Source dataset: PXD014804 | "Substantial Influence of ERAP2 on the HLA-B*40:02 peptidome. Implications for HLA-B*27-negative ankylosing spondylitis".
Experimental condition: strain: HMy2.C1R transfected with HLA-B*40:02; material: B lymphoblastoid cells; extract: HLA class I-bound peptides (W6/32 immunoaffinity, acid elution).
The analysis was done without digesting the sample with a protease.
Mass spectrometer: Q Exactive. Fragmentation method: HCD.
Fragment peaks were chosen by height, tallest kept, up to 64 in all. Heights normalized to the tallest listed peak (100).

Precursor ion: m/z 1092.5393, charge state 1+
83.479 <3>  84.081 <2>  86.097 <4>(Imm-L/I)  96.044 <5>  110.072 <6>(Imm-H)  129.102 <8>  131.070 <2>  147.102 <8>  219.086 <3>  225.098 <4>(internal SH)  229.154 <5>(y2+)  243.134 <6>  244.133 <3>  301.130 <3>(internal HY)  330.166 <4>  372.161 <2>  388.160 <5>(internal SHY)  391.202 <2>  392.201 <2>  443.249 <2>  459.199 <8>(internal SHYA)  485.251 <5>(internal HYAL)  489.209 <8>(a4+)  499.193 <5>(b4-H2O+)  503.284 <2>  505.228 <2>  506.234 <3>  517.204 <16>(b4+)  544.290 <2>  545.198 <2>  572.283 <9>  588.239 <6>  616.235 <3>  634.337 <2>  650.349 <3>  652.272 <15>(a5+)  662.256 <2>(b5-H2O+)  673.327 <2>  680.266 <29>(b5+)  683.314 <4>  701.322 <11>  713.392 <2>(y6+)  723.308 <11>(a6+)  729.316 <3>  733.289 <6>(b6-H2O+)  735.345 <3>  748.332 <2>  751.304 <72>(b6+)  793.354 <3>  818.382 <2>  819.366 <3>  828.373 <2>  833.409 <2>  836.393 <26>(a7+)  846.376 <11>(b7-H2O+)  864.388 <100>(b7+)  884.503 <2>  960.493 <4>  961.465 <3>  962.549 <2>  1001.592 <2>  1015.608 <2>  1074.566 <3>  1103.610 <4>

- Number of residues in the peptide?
  The peptide has 9 residues.

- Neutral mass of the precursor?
  M = (m/z − 1.00728) × 1 = 1091.532 Da.

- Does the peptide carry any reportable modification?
  No.

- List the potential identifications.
  YESHYALPL
Reliability: 99%
Alternative assignments: none in contention

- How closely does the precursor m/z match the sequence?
  Since the calculated m/z is 1092.5360, the error works out to +3.0 ppm.

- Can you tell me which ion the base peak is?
  That's b7+ at m/z 864.388, in other words the first 7 residues (YESHYAL), charge 1+.